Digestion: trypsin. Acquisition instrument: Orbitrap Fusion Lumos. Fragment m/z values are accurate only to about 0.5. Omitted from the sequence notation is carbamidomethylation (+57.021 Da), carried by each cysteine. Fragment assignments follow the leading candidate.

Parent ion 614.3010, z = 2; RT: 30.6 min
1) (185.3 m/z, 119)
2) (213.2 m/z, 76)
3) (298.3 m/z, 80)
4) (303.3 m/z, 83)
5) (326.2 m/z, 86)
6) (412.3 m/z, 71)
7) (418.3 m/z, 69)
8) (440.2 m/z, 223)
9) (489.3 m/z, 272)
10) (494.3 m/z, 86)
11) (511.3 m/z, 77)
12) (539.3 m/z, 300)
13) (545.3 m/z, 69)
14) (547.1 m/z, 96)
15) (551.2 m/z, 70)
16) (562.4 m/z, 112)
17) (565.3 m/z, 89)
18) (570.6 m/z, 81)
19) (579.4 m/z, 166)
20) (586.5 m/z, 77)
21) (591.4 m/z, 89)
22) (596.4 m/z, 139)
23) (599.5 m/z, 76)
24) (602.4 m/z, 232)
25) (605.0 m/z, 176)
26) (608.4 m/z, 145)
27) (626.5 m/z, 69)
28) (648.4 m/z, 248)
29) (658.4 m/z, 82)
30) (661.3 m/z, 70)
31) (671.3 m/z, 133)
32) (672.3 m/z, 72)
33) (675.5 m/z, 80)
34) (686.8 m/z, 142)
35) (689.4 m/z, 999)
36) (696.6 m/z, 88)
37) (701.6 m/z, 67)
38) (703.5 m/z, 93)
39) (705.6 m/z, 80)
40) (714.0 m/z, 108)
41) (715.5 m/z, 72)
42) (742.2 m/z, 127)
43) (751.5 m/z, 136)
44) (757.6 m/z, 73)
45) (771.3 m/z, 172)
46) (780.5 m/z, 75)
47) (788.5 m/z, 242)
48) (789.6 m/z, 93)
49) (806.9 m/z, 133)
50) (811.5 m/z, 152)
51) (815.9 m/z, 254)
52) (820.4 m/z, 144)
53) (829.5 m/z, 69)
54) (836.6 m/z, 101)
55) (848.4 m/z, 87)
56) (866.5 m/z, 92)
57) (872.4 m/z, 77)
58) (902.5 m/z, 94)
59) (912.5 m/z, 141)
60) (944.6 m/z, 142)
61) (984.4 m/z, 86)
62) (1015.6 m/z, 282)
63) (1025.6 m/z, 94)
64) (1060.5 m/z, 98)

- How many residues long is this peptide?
  A total of 12 residues.

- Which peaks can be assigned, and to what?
  a3 (298.3) | y3 (303.3) | b3 (326.2) | a4 (412.3) | y4 (418.3) | b4 (440.2) | y5 (489.3) | a5 (511.3) | b5 (539.3) | y6 (602.4) | b6-18 (608.4) | b6 (626.5) | y7 (689.4) | y8 (788.5) | y8 iso1 (789.6) | y9 (902.5) | a11 (1025.6)

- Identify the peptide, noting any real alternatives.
  (pyro)-QDVNVSIADGAR
Confidence: 0.99

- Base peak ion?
  The peak at m/z 689.4 is the ion y7, which here means the last 7 residues (SIADGAR), charge 1+.

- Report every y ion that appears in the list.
  y3, y4, y5, y6, y7, y8 and y9.